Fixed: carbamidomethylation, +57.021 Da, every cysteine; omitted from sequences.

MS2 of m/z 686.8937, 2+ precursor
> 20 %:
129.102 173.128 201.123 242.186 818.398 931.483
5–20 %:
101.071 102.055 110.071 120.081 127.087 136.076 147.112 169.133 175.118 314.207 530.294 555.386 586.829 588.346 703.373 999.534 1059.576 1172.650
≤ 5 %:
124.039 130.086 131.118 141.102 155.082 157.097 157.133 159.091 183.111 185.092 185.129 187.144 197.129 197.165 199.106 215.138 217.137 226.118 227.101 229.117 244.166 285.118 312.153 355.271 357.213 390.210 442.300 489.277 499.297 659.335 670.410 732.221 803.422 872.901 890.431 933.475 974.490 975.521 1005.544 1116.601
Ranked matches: {"SILKIDDVVNTR": 0.99}
Mass error: +0.5 ppm; Share of listed intensity explained: 52%; Bonds covered: 9 of 11; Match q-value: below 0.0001; From protein: T-complex protein 1 subunit delta (CCT4, P50991); Position in protein: 528-539; Stretches of unproven order: S1-I2, N10-T11
Peak labels: {"175.118": "y1 +R", "390.210": "y3 +NT", "489.277": "y4 +V", "588.346": "y5 +V", "703.373": "y6 +D", "818.398": "y7 +D", "931.483": "y8 +I", "1059.576": "y9 +K", "530.294": "y9++", "586.829": "y10++ +L", "201.123": "b2 +SI", "314.207": "b3 +L", "442.300": "b4 +K", "555.386": "b5 +I", "670.410": "b6 +D", "183.111": "b2-H2O", "173.128": "a2", "229.117": "int(ID)", "242.186": "int(LK)", "355.271": "int(ILK)", "357.213": "int(KID)"}

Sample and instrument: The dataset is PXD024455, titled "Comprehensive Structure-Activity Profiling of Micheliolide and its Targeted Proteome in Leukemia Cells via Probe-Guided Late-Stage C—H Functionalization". Sample species: Homo sapiens. Recorded for this sample: strain: M9-ENL1; material: cell lysate; extract: neutravidin pull-down with biotinylated micheliolide probe. The protein sample was treated with trypsin for digestion. Which instrument and fragmentation? Q Exactive Plus and HCD.